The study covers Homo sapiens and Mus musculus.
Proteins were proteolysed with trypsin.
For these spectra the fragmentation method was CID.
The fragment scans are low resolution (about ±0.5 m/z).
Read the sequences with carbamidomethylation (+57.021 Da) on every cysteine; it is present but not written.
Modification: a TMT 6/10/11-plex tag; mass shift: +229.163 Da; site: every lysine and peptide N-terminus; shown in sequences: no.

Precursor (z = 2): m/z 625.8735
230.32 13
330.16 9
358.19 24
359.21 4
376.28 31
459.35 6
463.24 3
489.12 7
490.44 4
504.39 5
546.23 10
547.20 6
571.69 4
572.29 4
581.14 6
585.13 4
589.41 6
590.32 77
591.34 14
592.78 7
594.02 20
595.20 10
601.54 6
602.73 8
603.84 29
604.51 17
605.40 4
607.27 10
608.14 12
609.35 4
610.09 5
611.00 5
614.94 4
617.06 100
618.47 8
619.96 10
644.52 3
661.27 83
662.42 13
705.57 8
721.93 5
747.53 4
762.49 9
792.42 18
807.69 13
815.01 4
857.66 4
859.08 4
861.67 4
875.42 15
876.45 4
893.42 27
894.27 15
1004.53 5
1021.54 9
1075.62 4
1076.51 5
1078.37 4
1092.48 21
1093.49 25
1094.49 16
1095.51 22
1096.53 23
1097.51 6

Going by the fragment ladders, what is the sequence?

Precursor (2+) at m/z 625.8735: neutral mass 1249.732 Da.

With water plus a proton (19.018) as the starting point, the y ladder from the C-terminus reads:
y1 376.28: +357.26 = K(+229.16)
y3 590.32: +214.04 = a mass that would fit D + V, or L/I + T
y5 792.42: +202.10 = a mass that would fit A + M, or D + S, or T + T
y6 893.42: +101.00 = T
Between the last y ion and the whole peptide (MH+): 357.32 = Q with the terminal +229.16

b-ion series, N-terminus onward, starting at 1.007 (a proton):
b1 358.19: +357.18 = Q with the terminal +229.16
b2 459.35: +101.16 = T
b3 546.23: +86.88 = S
b4 661.27: +115.04 = D
b6 875.42: +214.15 = a mass that would fit D + V, or L/I + T
Mass difference, last b ion to MH+ minus H2O: 357.31 = K(+229.16)

Together the steps give QTSD[gap 214.15]K, with each open stretch written as its mass.

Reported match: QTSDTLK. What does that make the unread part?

Gap 214.15 -> TL (214.132)
The whole peptide comes to 1249.728 Da, against 1249.732 measured.

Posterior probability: 0.99
Matched peaks:
m/z 330.16: a1
m/z 358.19: b1
m/z 376.28: y1
m/z 459.35: b2
m/z 546.23: b3
m/z 572.29: y3-H2O
m/z 590.32: y3
m/z 591.34: y3 M+1
m/z 617.06: parent-H2O²⁺
m/z 661.27: b4
m/z 662.42: b4 M+1
m/z 792.42: y5
m/z 875.42: b6
m/z 893.42: y6
m/z 894.27: y6 M+1